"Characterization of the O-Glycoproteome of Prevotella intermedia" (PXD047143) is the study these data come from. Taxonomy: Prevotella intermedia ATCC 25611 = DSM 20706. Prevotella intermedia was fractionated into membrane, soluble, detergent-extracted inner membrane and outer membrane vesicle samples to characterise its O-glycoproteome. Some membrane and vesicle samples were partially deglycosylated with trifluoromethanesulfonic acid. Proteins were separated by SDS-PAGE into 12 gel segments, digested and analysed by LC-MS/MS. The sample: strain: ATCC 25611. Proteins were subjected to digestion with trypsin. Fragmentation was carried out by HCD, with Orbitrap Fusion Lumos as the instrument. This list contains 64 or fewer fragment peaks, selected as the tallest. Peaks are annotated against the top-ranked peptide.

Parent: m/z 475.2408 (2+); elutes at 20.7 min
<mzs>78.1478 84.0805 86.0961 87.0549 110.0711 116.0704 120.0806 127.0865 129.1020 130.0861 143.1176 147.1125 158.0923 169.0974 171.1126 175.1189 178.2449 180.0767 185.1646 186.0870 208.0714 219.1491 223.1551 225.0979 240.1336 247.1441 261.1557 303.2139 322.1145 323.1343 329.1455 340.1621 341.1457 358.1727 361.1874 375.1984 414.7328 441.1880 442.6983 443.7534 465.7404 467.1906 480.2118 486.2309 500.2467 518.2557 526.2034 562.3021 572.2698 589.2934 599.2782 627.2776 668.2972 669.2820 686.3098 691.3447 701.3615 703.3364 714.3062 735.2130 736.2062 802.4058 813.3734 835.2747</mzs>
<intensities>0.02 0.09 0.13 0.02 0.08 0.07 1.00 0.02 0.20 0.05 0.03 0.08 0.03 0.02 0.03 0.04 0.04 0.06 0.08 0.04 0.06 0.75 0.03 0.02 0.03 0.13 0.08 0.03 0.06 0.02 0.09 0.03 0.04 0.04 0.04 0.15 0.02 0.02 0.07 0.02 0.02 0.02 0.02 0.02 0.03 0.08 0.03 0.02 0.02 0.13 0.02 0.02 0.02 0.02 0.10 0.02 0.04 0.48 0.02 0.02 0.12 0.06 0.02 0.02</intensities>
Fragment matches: 147.1125: y1, 261.1557: y2, 375.1984: y3, 518.2557: y4, 589.2934: y5, 703.3364: y6, 802.4058: y7, 247.1441: b2, 361.1874: b3, 129.1020: y1-H2O, 130.0861: y1-NH3, 358.1727: y3-NH3, 500.2467: y4-H2O, 572.2698: y5-NH3, 686.3098: y6-NH3, 219.1491: a2, 158.0923: int(NA-CO), 186.0870: int(NA), 329.1455: int(NAE[Methyl]), 84.0805: imm K-NH3, 87.0549: imm N, 120.0806: imm F
Proposed peptides:
  FVNAE[Methyl]NNK (90%)
Monoisotopic mass: 948.4665 Da | Precursor mass error: +0.6 ppm | Intensity explained: 71% | Observed mass: 948.467 Da | Order not fixed by the main ion series: none